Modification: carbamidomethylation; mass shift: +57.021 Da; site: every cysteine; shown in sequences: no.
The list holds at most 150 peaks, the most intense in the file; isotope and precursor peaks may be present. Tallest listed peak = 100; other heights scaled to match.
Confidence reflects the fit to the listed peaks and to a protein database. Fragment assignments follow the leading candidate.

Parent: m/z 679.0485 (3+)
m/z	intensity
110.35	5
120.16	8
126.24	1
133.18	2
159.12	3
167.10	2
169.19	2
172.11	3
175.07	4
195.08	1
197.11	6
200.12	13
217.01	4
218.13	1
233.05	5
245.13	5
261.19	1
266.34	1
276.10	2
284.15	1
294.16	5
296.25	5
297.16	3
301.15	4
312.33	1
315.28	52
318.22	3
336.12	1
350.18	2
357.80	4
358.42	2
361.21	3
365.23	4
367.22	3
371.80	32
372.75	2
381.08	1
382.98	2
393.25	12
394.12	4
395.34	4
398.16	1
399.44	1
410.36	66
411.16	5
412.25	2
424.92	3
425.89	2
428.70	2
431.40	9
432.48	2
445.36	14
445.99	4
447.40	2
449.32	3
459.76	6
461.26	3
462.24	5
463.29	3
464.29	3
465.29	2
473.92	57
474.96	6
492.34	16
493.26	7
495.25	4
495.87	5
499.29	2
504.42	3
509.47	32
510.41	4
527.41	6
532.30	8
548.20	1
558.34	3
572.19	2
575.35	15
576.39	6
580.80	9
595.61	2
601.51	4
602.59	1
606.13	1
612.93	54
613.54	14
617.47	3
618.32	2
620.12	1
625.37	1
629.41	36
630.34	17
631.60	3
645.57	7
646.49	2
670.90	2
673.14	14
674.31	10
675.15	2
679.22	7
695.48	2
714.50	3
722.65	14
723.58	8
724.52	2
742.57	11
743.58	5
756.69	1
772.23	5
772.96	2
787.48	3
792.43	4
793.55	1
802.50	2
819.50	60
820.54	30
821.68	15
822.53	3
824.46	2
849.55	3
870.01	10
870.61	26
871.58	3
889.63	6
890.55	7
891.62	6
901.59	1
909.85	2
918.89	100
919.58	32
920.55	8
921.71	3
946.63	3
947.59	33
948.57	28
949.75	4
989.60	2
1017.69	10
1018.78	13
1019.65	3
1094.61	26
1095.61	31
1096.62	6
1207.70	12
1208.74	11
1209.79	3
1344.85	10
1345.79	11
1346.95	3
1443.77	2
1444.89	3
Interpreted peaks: 175.07 y1 +R, 361.21 y2 +W, 462.24 y3 +T, 575.35 y4 +I, 819.50 y6 +PF, 410.36 y6(2+), 890.55 y7 +A, 947.59 y8 +G, 1094.61 y9 +F, 1207.70 y10 +L, 1344.85 y11 +H, 1443.77 y12 +V, 722.65 y12(2+), 870.01 y15(2+) +PVV, 580.80 y15(3+), 918.89 y16(2+) +P, 612.93 y16(3+), 200.12 b2 +[Carbamyl]-GV, 787.48 b15(2+), 558.34 y4-NH3, 172.11 a2, 120.16 immonium F, 159.12 immonium W, 576.39 y4 13C, 820.54 y6 13C, 1208.74 y10 13C, 1345.79 y11 13C
Candidates:
#1 [Carbamyl]-GVPPVVVHLFGAPFITWR - good
Monoisotopic mass: 2034.1203 Da
Precursor mass error: +1.6 ppm
Matched intensity: 39%
Bonds covered: 13 of 17
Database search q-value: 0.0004
Order not fixed by the main ion series: G1-V2, P4-V6, P13-F14

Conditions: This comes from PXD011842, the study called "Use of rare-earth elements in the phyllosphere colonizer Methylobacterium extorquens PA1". Material from Methylorubrum extorquens PA1 was analysed. Conditions of this sample: strain: PA1; material: bacterial cells. Cleavage enzyme: trypsin. Acquisition: HCD on Orbitrap Fusion. Fragment masses are of low resolution, good to about 0.5 m/z.